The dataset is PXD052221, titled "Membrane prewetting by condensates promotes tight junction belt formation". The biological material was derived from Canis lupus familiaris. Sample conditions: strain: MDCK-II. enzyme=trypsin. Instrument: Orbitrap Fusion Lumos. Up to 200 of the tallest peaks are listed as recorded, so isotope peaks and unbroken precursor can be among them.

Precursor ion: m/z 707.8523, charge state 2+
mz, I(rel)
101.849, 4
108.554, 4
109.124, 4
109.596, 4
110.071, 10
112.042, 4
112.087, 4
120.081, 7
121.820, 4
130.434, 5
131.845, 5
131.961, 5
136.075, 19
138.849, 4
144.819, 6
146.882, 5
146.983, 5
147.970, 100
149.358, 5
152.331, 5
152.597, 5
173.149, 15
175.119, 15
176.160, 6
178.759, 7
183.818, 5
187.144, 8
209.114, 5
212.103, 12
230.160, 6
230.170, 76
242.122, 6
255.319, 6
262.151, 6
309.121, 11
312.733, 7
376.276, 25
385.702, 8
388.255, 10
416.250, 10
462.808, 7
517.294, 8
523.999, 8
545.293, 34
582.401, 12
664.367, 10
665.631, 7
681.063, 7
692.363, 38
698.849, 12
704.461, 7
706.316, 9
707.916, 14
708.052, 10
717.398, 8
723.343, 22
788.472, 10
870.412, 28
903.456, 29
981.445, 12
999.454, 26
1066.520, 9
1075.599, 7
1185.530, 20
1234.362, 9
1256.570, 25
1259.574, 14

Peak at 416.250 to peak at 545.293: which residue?
Here the gap is 129.043, a match for glutamate (E) with its residue mass of 129.043.

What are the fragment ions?
ion	m/z
y1	175.119
y2	262.151
y6	723.343
y7	870.412
y8	999.454
b1	416.250
b2	545.293
b3	692.363
b5	903.456
b6	1066.520
y8-18	981.445
a1	388.255
a2	517.294
a3	664.367
precursor-18^2+	698.849
imm(R-17)	112.087
imm(F)	120.081
imm(Y)	136.075
intact tag	230.170

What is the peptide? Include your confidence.
[+229.1629]-WEFPNYSSR [confident, 99%]

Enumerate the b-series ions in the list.
b1, b2, b3, b5 and b6.

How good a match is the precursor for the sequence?
A theoretical m/z of 707.8513 puts the error at +1.4 ppm.

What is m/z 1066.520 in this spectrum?
m/z 1066.520 = b6; the first 6 residues (WEFPNY), charge 1+.